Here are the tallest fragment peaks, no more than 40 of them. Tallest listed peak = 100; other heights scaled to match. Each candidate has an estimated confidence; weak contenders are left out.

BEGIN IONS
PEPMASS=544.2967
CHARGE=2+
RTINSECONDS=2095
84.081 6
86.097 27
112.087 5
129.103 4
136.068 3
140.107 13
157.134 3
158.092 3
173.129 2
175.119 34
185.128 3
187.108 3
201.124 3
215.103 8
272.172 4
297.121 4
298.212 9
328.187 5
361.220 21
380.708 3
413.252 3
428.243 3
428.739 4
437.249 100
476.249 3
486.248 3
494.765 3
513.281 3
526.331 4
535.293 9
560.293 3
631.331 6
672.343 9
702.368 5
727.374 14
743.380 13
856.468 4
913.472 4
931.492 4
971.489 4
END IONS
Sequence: VDIAGRDVSR - 99%
Modifications: none | Elemental formula: C44H78N16O16 | Calculated monoisotopic mass: 1086.5782 Da | Precursor error: +0.6 ppm | Matched intensity: 79% | Protein match: Beta-centractin (ACTR1B, P42025) | Location: 183-192 | Organism: Homo sapiens | Neutral mass: 1086.579 Da
Matched peaks:
y8 2+: 437.249
y1: 175.119
Imm-L/I: 86.097
y3: 361.220
b7: 727.374
y7-NH3: 743.380
y6-NH3: 672.343
parent-H2O 2+: 535.293
b2: 215.103
Imm-R-NH3: 112.087
b3: 328.187
b9: 913.472
y9-NH3: 971.489
y8-NH3: 856.468
y8-NH3 2+: 428.739
y1-NH3: 158.092
y7 2+: 380.708
y8-H2O 2+: 428.243
y9-NH3 2+: 486.248
a2: 187.108
y9 2+: 494.765
internal IA-CO: 157.134
internal IA: 185.128
y4: 476.249

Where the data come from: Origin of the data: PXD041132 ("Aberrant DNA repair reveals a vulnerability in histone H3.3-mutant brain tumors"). Sampled organism(s): Homo sapiens. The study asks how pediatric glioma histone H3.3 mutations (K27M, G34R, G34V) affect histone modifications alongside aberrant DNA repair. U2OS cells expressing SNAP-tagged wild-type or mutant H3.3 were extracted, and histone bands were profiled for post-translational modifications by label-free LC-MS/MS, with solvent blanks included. Recorded for this sample: strain: U2OS; material: cells (histone gel bands from total extract). Digested with trypsin. Note that the data were acquired on Q Exactive HF with HCD fragmentation.